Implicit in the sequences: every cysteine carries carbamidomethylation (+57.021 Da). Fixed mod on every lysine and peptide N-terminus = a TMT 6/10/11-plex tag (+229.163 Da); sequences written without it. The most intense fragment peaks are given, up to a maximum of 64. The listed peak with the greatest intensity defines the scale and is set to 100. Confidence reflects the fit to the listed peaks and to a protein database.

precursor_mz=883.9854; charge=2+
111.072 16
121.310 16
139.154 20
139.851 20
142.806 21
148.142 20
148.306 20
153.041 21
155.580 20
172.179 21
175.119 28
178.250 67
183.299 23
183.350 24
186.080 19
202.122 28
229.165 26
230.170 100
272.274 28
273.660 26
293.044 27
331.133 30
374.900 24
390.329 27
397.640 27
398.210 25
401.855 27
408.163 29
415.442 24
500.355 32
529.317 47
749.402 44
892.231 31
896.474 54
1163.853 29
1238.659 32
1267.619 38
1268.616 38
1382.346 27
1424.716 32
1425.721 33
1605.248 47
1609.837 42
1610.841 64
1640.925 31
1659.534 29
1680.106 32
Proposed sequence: LGEYGFQNELIVR
Confidence: very high
Lower-ranked matches: none in contention
Modified residues: only the fixed ones; Elemental formula: C78[13C]4H128N19[15N]O23; Precursor error: -0.2 ppm; Share of listed intensity explained: 32%; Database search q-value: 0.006; Precursor neutral mass: 1765.956 Da; Order taken from the database: G2-E3, Y4-G5, Q7-E9, L10-V12
Fragment matches: y1 at 175.119 | y4 at 500.355 | y10 at 1238.659 | y12 at 1424.716 | b3 at 529.317 | b5 at 749.402 | b6 at 896.474 | b9 at 1267.619 | cleaved tag at 230.170 | b9 isotope at 1268.616 | y12 isotope at 1425.721

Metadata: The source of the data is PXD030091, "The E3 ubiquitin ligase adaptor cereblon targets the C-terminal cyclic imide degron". The study covers Homo sapiens and Bos taurus. The study maps C-terminal cyclic imide post-translational modifications in proteins and tests whether the E3 ligase adaptor cereblon recognises them as degrons. Proteomes of tissues (red blood cells, bovine lens) and human cell lines were profiled by TMT-labelled quantitative proteomics to see how cereblon regulates these modifications globally. Sample conditions: strain: MM.1S; material: cells. The protease used was trypsin. Instrument: Orbitrap Fusion Lumos (fragmentation by HCD).